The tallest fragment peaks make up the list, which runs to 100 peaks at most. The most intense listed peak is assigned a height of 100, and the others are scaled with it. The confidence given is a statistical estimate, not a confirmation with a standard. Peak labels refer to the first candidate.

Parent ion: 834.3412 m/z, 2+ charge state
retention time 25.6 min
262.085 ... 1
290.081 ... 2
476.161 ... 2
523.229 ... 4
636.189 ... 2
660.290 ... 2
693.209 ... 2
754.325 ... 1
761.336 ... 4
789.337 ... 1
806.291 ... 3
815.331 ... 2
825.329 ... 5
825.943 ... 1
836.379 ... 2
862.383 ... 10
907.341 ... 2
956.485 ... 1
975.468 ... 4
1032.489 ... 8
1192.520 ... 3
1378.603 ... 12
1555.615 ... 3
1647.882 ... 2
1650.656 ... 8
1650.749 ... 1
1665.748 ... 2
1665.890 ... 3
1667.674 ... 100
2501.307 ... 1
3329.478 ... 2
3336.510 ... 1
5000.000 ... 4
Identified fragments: 523.229 is y4, 660.290 is y5, 761.336 is y6, 862.383 is y7, 975.468 is y8, 1032.489 is y9, 1192.520 is y10, 1378.603 is y11, 754.325 is y12 2+, 290.081 is b2, 476.161 is b3, 636.189 is b4, 693.209 is b5, 806.291 is b6, 907.341 is b7, 262.085 is a2, 825.329 is precursor-H2O 2+, 1667.674 is precursor
Top candidate: C(cam)EWC(cam)GITTHSTC(cam)R [99%]
PTMs: carbamidomethylation on C1, carbamidomethylation on C4 and carbamidomethylation on C12
Monoisotopic mass: 1666.6650 Da
Precursor mass error: +1.7 ppm
Explained intensity: 83%
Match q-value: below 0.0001
Measured neutral mass: 1666.668 Da
Order taken from the database: S10-R13

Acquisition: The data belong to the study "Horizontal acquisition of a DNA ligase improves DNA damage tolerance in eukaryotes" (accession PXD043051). The sample was taken from Adineta vaga. The proteins underwent trypsin digestion. Mass spectrometer used: timsTOF Pro.